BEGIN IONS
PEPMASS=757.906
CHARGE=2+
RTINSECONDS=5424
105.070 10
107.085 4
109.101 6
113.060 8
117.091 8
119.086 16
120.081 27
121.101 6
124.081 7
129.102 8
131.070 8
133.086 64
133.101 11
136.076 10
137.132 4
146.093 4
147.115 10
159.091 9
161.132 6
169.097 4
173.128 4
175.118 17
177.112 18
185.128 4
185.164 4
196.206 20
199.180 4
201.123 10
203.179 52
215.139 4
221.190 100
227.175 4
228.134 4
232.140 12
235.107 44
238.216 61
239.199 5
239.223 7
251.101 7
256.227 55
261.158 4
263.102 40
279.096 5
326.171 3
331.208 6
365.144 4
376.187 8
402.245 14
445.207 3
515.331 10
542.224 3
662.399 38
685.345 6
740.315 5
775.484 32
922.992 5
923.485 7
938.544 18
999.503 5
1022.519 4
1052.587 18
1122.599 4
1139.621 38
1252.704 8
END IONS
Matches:
1. DFLSNYIFLAVGR | confident
PTMs: none
Elemental formula: C72H107N17O19
Share of listed intensity explained: 38%
Cleavages seen: 11 of 12
Labelled peaks:
* 235.107 = a_2+
* 263.102 = b_2+
* 662.399 = y_6+
* 1139.621 = y_10+
* 775.484 = y_7+
* 120.081 = imm(F)
* 938.544 = y_8+
* 1052.587 = y_9+
* 175.118 = y_1+
* 402.245 = y_4+
* 232.140 = y_2+
* 515.331 = y_5+
* 136.076 = imm(Y)
* 376.187 = b_3+
* 1252.704 = y_11+
* 331.208 = y_3+
* 740.315 = b_6+
* 228.134 = AVG internal
* 1122.599 = y_10-NH3+
* 365.144 = SNY internal
* 445.207 = b_4-H2O+

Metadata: The biological material was derived from Nasonia vitripennis. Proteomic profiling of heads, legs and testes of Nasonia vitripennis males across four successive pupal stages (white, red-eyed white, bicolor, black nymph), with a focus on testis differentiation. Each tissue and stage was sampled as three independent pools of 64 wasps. The digestion used trypsin. The mass spectrometer used for acquisition was Q Exactive HF.